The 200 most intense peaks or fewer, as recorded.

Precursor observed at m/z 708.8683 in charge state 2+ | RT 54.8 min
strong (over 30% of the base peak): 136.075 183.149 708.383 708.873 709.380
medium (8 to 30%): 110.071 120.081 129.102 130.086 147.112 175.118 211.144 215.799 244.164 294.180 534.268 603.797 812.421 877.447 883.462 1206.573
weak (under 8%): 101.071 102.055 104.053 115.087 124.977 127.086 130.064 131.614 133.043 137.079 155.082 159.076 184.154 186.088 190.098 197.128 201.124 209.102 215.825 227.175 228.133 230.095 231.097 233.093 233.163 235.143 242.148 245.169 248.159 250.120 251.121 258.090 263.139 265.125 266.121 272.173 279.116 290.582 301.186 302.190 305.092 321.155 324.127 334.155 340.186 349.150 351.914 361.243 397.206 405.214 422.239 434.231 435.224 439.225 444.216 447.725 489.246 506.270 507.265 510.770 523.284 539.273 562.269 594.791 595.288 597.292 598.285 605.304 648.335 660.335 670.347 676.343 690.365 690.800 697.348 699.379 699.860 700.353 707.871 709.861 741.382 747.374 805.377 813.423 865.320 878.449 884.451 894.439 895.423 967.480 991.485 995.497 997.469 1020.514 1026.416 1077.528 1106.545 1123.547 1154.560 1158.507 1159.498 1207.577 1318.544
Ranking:
1. PIEGHAAAFTQFK - high
Modified residues: none | Elemental formula: C66H97N17O18 | Calculated mass: 1415.7197 Da | Error: +1.6 ppm | Bond coverage: 12 of 12 | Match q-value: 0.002 | Specificity: one end was not made by the enzyme | Order not shown by the fragments: none
Ions assigned:
- imm. Q, 101.071
- imm. E, 102.055
- imm. H, 110.071
- imm. F, 120.081
- y1-18, 129.102
- y1-17, 130.086
- y1, 147.112
- a2, 183.149
- a2 isotope, 184.154
- int. HA, 209.102
- b2, 211.144
- int. GHA, 266.121
- y2, 294.180
- int. EGH, 324.127
- b3, 340.186
- b4, 397.206
- y3-17, 405.214
- y3, 422.239
- b9(2+), 447.725
- b10-18(2+), 489.246
- y4-17, 506.270
- y9(2+), 510.770
- y4, 523.284
- b5, 534.268
- y10(2+), 539.273
- b11(2+), 562.269
- y11-18(2+), 594.791
- y11-18(2+) isotope, 595.288
- y11(2+), 603.797
- b6, 605.304
- y12(2+), 660.335
- y5, 670.347
- b7, 676.343
- precursor-18(2+), 699.860
- precursor-17(2+), 700.353
- y6, 741.382
- b8, 747.374
- y7, 812.421
- y7 isotope, 813.423
- y8, 883.462
- b9, 894.439
- b10, 995.497
- y9, 1020.514
- y10, 1077.528
- b11-17, 1106.545
- b11, 1123.547
- y11, 1206.573
- y11 isotope, 1207.577

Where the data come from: Digest: trypsin. Note that the data were acquired on Q Exactive HF-X with HCD fragmentation.